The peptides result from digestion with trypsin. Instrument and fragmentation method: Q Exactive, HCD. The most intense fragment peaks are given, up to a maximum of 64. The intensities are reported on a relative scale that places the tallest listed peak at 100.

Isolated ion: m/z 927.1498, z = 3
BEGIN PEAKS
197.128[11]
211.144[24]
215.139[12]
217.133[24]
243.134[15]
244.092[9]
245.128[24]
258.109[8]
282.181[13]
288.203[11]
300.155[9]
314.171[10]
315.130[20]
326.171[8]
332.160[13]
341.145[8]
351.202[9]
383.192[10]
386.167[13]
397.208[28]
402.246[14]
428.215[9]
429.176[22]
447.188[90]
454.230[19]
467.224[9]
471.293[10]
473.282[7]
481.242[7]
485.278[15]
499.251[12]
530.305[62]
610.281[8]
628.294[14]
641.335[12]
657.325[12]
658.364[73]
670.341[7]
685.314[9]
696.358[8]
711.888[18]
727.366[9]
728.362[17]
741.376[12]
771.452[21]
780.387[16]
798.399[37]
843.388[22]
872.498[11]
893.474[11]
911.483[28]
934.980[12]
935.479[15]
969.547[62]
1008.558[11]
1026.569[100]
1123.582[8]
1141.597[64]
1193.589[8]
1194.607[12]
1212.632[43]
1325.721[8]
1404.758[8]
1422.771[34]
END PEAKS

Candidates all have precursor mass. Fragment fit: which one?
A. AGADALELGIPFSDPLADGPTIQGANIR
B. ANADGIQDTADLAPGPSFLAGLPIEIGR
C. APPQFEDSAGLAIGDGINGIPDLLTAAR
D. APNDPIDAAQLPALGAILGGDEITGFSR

Pick A, AGADALELGIPFSDPLADGPTIQGANIR. b and y ions matched in the spectrum: 23 for A, 1 for B, 0 for C and 0 for D.

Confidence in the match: 99%
Peak assignments: 1026.57: y10, 447.19: int(PFSD), 658.36: y6, 1141.60: y11, 969.55: y9, 530.31: y5, 1212.63: y12, 798.40: b9, 1422.77: y14, 911.48: b10, 397.21: int(DPLA), 217.13: int(PF-CO), 211.14: int(IP), 245.13: int(PF), 771.45: y7, 315.13: b4, 454.23: int(PLADG), 711.89: y14^2, 780.39: b9-H2O, 935.48: y18^2 M+1, 485.28: y9^2, 243.13: int(LE), 628.29: b7, 402.25: y3, 332.16: int(PFS), 386.17: b5, 282.18: int(PLA), 215.14: int(TI), 641.34: y6-NH3, 657.33: int(PFSDPL), 499.25: b6, 741.38: b8, 934.98: y18^2, 288.20: y2, 872.50: y8, 1008.56: y10-H2O, 893.47: b10-H2O, 197.13: int(TI-H2O), 314.17: int(ALE), 300.16: int(DAL), 244.09: int(GAD), 341.15: int(ADGP), 326.17: int(DPL), 1325.72: y13, 1404.76: y14-H2O, 610.28: b7-H2O, 258.11: int(ADA), 1123.58: y11-H2O, 473.28: y4, 481.24: b6-H2O